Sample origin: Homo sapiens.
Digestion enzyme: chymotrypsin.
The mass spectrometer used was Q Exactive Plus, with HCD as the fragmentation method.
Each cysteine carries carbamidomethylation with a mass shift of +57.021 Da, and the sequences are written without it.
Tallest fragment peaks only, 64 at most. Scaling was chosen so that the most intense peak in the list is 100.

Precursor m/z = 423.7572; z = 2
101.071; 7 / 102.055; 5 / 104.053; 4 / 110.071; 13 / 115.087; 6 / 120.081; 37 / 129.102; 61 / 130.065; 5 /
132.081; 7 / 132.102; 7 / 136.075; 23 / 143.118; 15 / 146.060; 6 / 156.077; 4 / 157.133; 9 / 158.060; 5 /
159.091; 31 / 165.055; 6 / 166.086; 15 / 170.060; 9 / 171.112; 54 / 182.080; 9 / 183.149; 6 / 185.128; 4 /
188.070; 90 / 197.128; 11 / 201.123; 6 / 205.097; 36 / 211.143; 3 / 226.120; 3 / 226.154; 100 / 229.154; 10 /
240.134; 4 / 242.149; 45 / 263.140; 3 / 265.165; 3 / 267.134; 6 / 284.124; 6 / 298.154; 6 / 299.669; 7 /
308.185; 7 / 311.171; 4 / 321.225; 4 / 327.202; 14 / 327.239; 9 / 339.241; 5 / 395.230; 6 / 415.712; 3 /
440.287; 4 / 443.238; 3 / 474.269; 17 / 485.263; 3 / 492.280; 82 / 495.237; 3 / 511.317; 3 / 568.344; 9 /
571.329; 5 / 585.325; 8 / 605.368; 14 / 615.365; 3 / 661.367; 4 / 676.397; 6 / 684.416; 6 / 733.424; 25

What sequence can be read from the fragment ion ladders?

The neutral mass calculated from the precursor m/z 423.7572 and charge 2+ is 845.500 Da.

y ions, from the C-terminus, starting at water plus a proton (19.018):
y1 166.086: +147.068 = F
y2 267.134: +101.048 = T
y3 395.230: +128.096 = K
y4 492.280: +97.050 = P
y5 605.368: +113.088 = L/I
y6 676.397: +71.029 = A
y7 733.424: +57.027 = G
Spacing between the final y ion and MH+: 113.08 = L/I

b series from the N-terminal end, starting value H+ (1.007):
b2 171.112: +170.105 = possibly A + V, or G + L/I (order not shown)
b3 242.149: +71.037 = A

The matched peptide is LGALPKTF, calculated mass 845.501 Da. Telling L from I takes more than these masses.

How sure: very strong
Fragment annotation: 120.081 -> imm. F | 143.118 -> a2+ | 166.086 -> y1+ | 171.112 -> b2+ | 242.149 -> b3+ | 267.134 -> y2+ | 327.202 -> internal PKT | 339.241 -> internal LPK | 395.230 -> y3+ | 440.287 -> internal LPKT | 474.269 -> y4-H2O+ | 492.280 -> y4+ | 605.368 -> y5+ | 676.397 -> y6+ | 733.424 -> y7+